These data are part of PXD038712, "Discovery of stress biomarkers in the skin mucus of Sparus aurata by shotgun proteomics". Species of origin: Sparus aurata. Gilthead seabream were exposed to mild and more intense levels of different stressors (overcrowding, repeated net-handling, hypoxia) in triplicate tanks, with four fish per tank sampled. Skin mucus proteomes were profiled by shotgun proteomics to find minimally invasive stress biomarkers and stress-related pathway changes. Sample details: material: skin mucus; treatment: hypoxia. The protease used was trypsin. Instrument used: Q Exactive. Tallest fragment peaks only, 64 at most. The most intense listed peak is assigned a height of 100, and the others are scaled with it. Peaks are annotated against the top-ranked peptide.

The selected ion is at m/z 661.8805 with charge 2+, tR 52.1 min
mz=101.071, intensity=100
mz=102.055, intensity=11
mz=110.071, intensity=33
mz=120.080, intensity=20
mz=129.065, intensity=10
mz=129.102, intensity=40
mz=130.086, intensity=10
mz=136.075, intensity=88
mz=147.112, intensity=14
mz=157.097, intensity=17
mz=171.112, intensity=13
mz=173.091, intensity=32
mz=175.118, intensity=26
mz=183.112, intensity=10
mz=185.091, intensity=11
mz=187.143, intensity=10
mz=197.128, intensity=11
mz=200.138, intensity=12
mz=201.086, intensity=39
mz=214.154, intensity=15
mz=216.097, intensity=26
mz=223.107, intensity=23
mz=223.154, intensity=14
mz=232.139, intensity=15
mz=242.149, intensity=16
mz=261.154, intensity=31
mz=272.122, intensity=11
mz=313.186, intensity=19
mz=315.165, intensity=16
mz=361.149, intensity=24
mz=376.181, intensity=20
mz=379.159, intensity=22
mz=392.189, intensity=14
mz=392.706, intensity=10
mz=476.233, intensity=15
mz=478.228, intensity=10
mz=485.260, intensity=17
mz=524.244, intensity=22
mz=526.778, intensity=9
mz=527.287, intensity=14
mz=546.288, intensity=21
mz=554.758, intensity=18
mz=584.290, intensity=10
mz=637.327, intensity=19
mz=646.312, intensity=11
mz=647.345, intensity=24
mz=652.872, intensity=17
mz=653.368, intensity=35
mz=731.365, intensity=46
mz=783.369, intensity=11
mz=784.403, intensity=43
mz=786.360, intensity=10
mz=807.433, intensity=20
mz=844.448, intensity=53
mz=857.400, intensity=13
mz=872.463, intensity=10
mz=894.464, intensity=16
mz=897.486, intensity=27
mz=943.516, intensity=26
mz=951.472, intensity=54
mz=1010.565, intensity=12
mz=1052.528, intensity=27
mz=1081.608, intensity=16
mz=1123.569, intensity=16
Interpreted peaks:
- 175.118: y_1
- 647.345: y_6
- 784.403: y_7
- 392.706: y_7(2+)
- 897.486: y_8
- 1010.565: y_9
- 1081.608: y_10
- 242.149: b_2
- 313.186: b_3
- 101.071: a_1
- 214.154: a_2
- 652.872: precursor-18(2+)
- 653.368: precursor-17(2+)
- 110.071: imm H
Proposed peptides:
- QLALLHTNSAVR 0.99
Mods: none; Formula: C57H99N19O17; Theoretical neutral mass: 1321.7466 Da; Explained intensity: 28%; Cleavages seen: 6 of 11; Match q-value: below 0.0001; Protein match: Eukaryotic translation initiation factor 3 subunit I (EIF3I, A0A671THB7); Organism: Sparus aurata; Precursor neutral mass: 1321.746 Da; Residues the ladder does not order: Q1-L2, T7-V11
Further peaks fit a co-eluting peptide: YSQVLANGLDNK/2 at m/z 661.34, with y_1 147.112, y_2 261.154, y_3 376.181, b_3 379.159, b_4 478.228, y_5 546.288, y_7 731.365, y_8 844.448, y_9 943.516